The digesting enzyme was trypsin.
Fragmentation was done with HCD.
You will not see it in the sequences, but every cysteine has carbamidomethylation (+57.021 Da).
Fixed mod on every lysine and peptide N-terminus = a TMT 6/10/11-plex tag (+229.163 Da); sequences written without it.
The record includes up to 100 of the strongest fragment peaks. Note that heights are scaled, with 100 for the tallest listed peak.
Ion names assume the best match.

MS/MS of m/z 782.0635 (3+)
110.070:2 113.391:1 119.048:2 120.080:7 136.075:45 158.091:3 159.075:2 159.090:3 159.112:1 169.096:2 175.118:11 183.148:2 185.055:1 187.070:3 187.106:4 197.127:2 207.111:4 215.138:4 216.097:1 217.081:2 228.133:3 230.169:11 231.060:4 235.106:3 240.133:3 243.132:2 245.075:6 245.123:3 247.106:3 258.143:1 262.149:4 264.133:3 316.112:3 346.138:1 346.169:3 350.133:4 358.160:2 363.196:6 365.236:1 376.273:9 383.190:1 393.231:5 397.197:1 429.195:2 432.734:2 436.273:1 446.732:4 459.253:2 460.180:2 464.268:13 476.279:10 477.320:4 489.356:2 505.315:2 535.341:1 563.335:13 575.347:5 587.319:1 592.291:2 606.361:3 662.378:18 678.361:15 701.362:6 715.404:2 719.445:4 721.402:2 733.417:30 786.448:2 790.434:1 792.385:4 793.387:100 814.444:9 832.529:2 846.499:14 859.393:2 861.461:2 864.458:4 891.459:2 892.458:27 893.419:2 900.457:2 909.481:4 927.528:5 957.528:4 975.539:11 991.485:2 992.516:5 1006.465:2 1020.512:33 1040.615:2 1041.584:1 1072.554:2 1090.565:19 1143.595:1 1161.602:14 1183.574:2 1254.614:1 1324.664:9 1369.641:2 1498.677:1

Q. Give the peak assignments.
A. y1 175.118, y2 262.149, y3 363.196, y4 476.279, y5 575.347, y6 662.378, y7 733.417, y8 846.499, y9 975.539, y10 1090.565, y11 1161.602, y12 1324.664, b1 393.231, b2 464.268, b3 563.335, b4 678.361, b5 793.387, b6 892.458, b7 1020.512, b8 1183.574, b9 1254.614, b10 1369.641, b11 1498.677, y1-17 158.091, y2-17 245.123, y3-17 346.169, y4-17 459.253, y7-18 715.404, y9-18 957.528, y10-18 1072.554, y11-18 1143.595, a1 365.236, a2 436.273, a3 535.341, a6 864.458, a7 992.516, int AS 159.075, int SV-28 159.112, int SV-18 169.096, int AD 187.070, int SV 187.106, int LT-18 197.127, int YA-28 207.111, int LT 215.138, int DE-28 217.081, int VQ 228.133, int DD 231.060, int YA 235.106, int ASV-18 240.133, int EI 243.132, int DE 245.075, int ASV 258.143, int ADE 316.112, int YAD 350.133, int DEI 358.160, int VDDV 429.195, Y immonium 136.075, intact tag 230.169

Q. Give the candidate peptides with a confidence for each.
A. YAVDDVQYADEIASVLTSR [0.99]

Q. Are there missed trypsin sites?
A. Count: 0.

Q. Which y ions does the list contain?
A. y1, y2, y3, y4, y5, y6, y7, y8, y9, y10, y11 and y12.

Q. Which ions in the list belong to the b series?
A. b1, b2, b3, b4, b5, b6, b7, b8, b9, b10 and b11.

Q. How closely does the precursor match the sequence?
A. Since the calculated m/z is 782.0672, the error works out to -4.7 ppm.